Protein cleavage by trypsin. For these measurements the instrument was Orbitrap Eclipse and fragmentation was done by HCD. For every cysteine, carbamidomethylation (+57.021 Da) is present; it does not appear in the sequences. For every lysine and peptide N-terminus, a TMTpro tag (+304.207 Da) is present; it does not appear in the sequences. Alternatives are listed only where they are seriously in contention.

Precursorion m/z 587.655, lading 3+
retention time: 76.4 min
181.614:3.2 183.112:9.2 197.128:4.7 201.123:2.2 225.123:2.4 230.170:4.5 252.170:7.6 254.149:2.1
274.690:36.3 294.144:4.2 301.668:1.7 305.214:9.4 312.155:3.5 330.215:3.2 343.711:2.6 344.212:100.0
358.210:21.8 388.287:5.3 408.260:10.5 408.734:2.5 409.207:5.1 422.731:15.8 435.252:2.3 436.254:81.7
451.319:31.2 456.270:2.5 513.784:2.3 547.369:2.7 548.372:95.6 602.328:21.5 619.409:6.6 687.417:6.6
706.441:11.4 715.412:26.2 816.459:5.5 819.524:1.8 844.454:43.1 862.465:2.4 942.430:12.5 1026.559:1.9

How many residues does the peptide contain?
The peptide is 10 residues long.

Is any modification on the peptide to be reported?
Yes. Modification(s): phosphorylation on S3.

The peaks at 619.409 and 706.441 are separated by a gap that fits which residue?
The distance between the peaks is 87.032, which fits the residue mass of serine (S), 87.032.

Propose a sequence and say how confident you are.
MPS[+79.9663]LEISAPK - almost certain, 99%

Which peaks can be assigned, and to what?
183.112: int. IS-H2O, 201.123: int. IS, 274.690: y(2)++, 305.214: intact tag, 408.260: a(1), 436.254: b(1), 451.319: y(1), 548.372: y(2), 602.328: b(3)-H3PO4, 619.409: y(3), 706.441: y(4), 715.412: b(4)-H3PO4, 819.524: y(5), 844.454: b(5)-H3PO4, 942.430: b(5)